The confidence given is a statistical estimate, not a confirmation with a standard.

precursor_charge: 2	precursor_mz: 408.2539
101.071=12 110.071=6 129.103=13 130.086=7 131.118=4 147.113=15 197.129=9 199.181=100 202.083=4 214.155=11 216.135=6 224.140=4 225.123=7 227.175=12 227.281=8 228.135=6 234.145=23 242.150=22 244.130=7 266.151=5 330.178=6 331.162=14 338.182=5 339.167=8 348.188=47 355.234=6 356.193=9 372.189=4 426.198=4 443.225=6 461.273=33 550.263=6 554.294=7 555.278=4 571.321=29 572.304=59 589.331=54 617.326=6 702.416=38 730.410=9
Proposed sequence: IIQINSK
Assignment confidence: very strong, 99%
Theoretical neutral mass: 814.4913 Da; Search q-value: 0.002; Residues the ladder does not order: none
Fragment ions:
101.07	immonium Q
129.10	y1-H2O
130.09	y1-NH3
147.11	y1
199.18	a2
202.08	NS internal
214.16	IQ-CO internal
216.14	y2-H2O
227.18	b2
228.14	IN internal
234.15	y2
242.15	IQ internal
330.18	y3-H2O
331.16	y3-NH3
348.19	y3
355.23	b3
356.19	QIN internal
443.23	QINS internal
461.27	y4
571.32	y5-H2O
572.30	y5-NH3
589.33	y5
702.42	y6

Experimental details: Digestion of the proteins employed trypsin. How were the ions fragmented? By HCD.